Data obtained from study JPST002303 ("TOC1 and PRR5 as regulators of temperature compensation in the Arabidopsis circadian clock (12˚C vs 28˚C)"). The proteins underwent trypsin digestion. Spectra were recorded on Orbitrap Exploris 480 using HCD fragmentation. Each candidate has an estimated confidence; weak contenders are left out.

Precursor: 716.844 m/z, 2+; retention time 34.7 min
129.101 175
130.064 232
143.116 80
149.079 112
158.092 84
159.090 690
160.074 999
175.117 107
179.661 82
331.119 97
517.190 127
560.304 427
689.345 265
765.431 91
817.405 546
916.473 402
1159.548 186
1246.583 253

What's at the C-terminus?
Arginine (R).

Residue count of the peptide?
Number of residues: 12.

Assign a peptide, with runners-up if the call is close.
1. WSNEVQEGIQSR | 0.99

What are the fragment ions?
| m/z | ion |
|---|---|
| 158.09 | y1-NH3 |
| 159.09 | imm W |
| 175.12 | y1 |
| 331.12 | int(SNE) |
| 517.19 | b4 |
| 560.30 | y5 |
| 689.35 | y6 |
| 817.41 | y7 |
| 916.47 | y8 |
| 1159.55 | y10 |
| 1246.58 | y11 |

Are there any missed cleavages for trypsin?
No missed cleavages.

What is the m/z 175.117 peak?
Ion: y1. m/z: 175.117. Corresponds to the last residue (R), charge 1+.